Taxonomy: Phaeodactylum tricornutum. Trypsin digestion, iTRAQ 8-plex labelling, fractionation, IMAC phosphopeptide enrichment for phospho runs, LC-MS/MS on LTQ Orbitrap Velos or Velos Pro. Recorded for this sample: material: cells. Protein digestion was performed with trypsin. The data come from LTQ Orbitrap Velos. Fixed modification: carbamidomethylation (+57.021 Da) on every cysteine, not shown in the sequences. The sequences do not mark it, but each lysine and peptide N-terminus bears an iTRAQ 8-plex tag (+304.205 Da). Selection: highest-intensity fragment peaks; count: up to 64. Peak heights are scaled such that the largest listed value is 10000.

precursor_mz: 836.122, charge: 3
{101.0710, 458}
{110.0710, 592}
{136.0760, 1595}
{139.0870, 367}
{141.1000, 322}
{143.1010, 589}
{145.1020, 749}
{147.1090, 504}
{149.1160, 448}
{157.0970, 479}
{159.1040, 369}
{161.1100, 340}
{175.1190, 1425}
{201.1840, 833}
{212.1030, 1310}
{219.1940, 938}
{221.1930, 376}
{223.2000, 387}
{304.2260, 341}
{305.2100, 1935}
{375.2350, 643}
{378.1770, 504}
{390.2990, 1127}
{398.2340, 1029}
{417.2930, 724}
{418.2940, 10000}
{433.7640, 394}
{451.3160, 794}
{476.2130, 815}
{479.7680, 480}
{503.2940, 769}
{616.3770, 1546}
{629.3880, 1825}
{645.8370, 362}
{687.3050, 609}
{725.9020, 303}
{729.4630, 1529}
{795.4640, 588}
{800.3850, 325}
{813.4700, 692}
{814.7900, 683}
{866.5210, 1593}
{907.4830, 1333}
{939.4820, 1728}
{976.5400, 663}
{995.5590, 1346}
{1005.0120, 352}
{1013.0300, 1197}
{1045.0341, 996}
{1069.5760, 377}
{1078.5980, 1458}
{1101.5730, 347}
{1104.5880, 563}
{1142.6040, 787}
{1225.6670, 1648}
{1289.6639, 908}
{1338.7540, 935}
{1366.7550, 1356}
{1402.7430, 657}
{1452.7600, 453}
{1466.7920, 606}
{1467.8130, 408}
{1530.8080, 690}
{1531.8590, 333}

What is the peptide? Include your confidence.
1. IPNPSYQLFM[+15.9949]EHLLQTVR | 0.99

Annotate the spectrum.
418.29 → b1
305.21 → tag ion
629.39 → b3
939.48 → y15^2+
1225.67 → y10-CH4SO
136.08 → imm(Y)
866.52 → y7
616.38 → y5
729.46 → y6
1078.60 → y9-CH4SO
175.12 → y1
995.56 → y8
907.48 → y15-CH4SO^2+
212.10 → internal PN
1013.03 → y17-CH4SO^2+
390.30 → a1
1045.03 → y17^2+
1338.75 → y11-CH4SO
1289.66 → y10
476.21 → internal PSYQ
1142.60 → y9
503.29 → y4
813.47 → b5
1530.81 → y12
814.79 → p-CH4SO^3+
976.54 → b6
1402.74 → y11
375.24 → y3
687.31 → internal PNPSYQ
110.07 → imm(H)
795.46 → b5-H2O
1104.59 → b7
101.07 → imm(Q)
433.76 → y7^2+

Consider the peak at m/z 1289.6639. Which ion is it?
At m/z 1289.6639: y10, corresponding to the last 10 residues (FMEHLLQTVR), charge 1+.